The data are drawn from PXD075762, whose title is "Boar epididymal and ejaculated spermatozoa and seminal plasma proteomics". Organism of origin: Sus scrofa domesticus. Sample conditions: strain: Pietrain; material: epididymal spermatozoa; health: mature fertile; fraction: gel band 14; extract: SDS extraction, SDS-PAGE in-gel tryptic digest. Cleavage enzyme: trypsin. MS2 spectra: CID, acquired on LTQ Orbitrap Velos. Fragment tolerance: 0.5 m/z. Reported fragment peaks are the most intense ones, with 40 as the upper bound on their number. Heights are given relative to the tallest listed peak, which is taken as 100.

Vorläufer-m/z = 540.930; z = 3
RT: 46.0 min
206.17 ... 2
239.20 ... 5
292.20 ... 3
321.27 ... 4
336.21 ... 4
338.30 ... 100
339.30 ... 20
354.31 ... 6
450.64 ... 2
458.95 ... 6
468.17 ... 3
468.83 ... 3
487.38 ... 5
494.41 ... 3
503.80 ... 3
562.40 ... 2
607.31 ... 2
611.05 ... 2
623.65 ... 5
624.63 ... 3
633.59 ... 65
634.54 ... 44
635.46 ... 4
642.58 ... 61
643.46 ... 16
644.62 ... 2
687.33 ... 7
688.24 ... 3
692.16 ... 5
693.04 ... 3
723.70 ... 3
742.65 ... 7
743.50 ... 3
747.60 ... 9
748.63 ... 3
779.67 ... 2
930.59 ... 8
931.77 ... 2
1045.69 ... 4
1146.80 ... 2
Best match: HTDIRVPDFSDYR
Certainty: very strong
Modified residues: none | Calculated monoisotopic mass: 1619.7692 Da | Bond coverage: 6 of 12 | Precursor neutral mass: 1619.768 Da | Peptide ends: one end was not made by the enzyme | Residues whose order the peaks leave open: I4-V6, P7-D8, F9-D11, Y12-R13
Marked peaks: y2 +YR = 338.30; y5 +FSD = 687.33; y7^2 +PD = 450.64; y11^2 = 692.16; y12^2 +T = 742.65; b2 +HT = 239.20; b3 +D = 354.31; b8^2 = 468.17; b11^2 +FSD = 642.58; y2-NH3 = 321.27; b3-H2O = 336.21; b8-H2O^2 = 458.95; b11-H2O^2 = 633.59; y5 isotope = 688.24